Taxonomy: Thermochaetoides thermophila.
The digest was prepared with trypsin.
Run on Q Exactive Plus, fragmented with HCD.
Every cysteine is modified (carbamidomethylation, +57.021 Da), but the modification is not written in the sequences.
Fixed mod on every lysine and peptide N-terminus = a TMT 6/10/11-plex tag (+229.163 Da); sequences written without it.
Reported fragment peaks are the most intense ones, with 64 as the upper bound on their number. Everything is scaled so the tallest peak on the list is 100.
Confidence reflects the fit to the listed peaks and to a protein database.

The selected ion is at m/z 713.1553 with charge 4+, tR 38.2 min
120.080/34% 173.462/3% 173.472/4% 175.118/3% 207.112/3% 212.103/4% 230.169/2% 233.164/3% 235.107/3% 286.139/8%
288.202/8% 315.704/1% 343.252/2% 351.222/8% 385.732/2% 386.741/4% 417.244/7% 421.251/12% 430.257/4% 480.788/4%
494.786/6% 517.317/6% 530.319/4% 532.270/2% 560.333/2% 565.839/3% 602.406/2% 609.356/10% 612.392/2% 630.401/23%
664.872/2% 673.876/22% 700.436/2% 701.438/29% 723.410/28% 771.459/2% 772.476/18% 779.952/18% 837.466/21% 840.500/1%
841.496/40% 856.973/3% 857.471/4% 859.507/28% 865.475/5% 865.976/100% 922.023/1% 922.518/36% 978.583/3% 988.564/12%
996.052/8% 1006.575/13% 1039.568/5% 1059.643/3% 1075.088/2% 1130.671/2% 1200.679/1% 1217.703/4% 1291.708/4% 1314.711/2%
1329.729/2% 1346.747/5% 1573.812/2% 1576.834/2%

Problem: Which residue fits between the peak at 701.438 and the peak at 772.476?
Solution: The step is 71.038; alanine (A) has residue mass 71.037 and matches it.

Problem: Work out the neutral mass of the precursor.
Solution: 2848.592 Da. Working: subtract the proton mass 1.00728 from the m/z, then multiply by 4.

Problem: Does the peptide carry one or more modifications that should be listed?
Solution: No, there is none to report.

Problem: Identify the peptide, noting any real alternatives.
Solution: ISSLAASFIGDLVESAGLKDELR 99%

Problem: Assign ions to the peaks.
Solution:
175.118	y1
288.202	y2
417.244	y3
532.270	y4
1059.643	y7
530.319	y7(2+)
1130.671	y8
565.839	y8(2+)
1217.703	y9
609.356	y9(2+)
1346.747	y10
673.876	y10(2+)
723.410	y11(2+)
779.952	y12(2+)
837.466	y13(2+)
865.976	y14(2+)
922.518	y15(2+)
996.052	y16(2+)
1039.568	y17(2+)
1075.088	y18(2+)
343.252	b1
517.317	b3
630.401	b4
701.438	b5
772.476	b6
859.507	b7
1006.575	b8
1291.708	b11
1200.679	y9-NH3
1329.729	y10-NH3
664.872	y10-H2O(2+)
856.973	y14-H2O(2+)
857.471	y14-NH3(2+)
612.392	b4-H2O
841.496	b7-H2O
988.564	b8-H2O
602.406	a4
978.583	a8
207.112	int SF-CO
235.107	int SF
286.139	int IGD
120.080	imm. F
230.169	cleaved tag

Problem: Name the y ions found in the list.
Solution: y1, y2, y3, y4, y7, y8, y9, y10, y11, y12, y13, y14, y15, y16, y17 and y18.

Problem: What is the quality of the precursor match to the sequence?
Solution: By calculation the m/z is 713.1561, which means an error of -1.1 ppm.

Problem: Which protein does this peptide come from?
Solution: Phosphoacetylglucosamine mutase (CTHT_0052760, G0SDR9, Chaetomium thermophilum), residues 312 to 334.